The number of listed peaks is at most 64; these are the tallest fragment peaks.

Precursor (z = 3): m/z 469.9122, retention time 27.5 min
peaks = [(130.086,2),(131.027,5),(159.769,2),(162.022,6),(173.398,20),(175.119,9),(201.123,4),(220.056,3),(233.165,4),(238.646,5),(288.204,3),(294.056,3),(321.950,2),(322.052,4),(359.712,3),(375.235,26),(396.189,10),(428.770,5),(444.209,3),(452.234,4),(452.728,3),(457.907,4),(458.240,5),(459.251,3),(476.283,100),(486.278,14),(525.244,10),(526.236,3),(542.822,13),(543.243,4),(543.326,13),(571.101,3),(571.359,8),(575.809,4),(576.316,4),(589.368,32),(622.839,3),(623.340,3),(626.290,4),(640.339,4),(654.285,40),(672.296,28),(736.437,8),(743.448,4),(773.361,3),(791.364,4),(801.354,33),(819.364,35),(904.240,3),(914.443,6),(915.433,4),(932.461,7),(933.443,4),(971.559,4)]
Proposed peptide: EQREEFLTSIR
Reliability: 0.99
Next best: none
Molecular formula: C60H98N18O21
Theoretical neutral mass: 1406.7154 Da
Precursor error: -0.4 ppm
Intensity explained: 66%
Cleavages seen: 7 of 10
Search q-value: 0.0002
Source protein: 30S ribosomal protein S1 (rpsA, A0A0D8FSJ1)
Residues whose order the peaks leave open: E1-Q2, R3-E5
Identified fragments: y4 = 476.28; b5-H2O = 654.29; b6 = 819.36; b6-H2O = 801.35; y5 = 589.37; b5 = 672.30; y3 = 375.24; b4-H2O = 525.24; y1 = 175.12; y6 = 736.44; y5-H2O = 571.36; b7-H2O = 914.44; y4^2 = 238.65; a6 = 791.36; y9^2+i = 576.32; internal-SI = 201.12; y9^2 = 575.81; y2 = 288.20; y6-H2O^2 = 359.71

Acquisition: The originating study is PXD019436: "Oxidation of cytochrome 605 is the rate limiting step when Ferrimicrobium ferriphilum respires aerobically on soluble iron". The sample is from Ferrimicrobium acidiphilum DSM 19497. Sample details: run type: fraction series; strain: DSM 19497; material: cells; fraction: basic reverse phase fraction 06. Peptides were generated by digestion with trypsin. Fragmentation by HCD; spectra measured on Orbitrap Fusion.